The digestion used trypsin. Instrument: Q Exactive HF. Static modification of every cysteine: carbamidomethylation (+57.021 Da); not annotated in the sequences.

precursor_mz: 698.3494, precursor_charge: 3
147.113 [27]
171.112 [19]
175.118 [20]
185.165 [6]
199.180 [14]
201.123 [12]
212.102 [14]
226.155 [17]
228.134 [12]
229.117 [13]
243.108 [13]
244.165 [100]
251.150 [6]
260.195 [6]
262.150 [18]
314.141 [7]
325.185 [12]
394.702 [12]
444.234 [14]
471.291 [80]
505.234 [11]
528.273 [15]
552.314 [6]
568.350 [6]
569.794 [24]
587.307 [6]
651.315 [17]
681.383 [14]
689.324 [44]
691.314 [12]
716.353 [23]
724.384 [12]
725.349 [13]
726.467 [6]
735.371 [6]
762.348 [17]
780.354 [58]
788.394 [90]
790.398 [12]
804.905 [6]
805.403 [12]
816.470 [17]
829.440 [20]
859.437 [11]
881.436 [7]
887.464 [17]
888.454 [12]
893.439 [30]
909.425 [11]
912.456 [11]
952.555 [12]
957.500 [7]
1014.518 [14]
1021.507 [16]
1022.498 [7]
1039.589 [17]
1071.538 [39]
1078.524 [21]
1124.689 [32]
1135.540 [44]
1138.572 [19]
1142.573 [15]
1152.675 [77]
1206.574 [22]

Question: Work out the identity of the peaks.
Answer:
* 788.394 = b7+
* 780.354 = y6+
* 1135.540 = y11+
* 689.324 = b6+
* 1071.538 = y11-CH4SO+
* 893.439 = y7+
* 716.353 = y6-CH4SO+
* 1206.574 = y12+
* 1078.524 = y10+
* 829.440 = y7-CH4SO+
* 175.118 = y1+
* 262.150 = y2+
* 651.315 = y5+
* 762.348 = y6-H2O+
* 887.464 = b8+
* 1021.507 = y9+
* 1142.573 = y12-CH4SO+
* 444.234 = b8++
* 1014.518 = y10-CH4SO+
* 243.108 = int AGGG
* 394.702 = b7++
* 228.134 = int VAG
* 957.500 = y9-CH4SO+

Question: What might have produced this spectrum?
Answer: M[+15.9949]IKNDAVVAGGGAIEM[+15.9949]ELSR
Conf.: 0.99
Competing matches: none